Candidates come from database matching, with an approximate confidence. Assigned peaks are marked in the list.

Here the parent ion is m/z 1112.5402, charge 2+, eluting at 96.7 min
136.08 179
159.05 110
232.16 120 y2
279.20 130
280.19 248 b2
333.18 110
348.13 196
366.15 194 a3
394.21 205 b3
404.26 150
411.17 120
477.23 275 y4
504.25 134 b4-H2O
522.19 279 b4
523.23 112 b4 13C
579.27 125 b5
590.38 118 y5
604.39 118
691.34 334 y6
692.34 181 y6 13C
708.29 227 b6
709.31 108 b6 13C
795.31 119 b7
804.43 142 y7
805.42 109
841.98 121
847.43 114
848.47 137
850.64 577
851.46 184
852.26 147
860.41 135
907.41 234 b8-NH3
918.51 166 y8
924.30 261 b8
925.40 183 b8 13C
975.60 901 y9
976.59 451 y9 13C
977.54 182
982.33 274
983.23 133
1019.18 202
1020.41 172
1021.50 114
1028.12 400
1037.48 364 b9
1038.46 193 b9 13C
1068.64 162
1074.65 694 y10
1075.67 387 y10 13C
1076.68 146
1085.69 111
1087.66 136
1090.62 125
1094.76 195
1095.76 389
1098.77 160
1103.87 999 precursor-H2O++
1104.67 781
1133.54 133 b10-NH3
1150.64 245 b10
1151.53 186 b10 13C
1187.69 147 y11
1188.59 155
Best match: [+27.9949]-HNNQGESELIVGNLTLNMGR [favoured]
Observed mass: 2223.066 Da

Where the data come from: The protein sample was treated with trypsin for digestion. Precursors were fragmented using HCD; instrument: Orbitrap Fusion. MS2 resolution: low (0.5 m/z tolerance).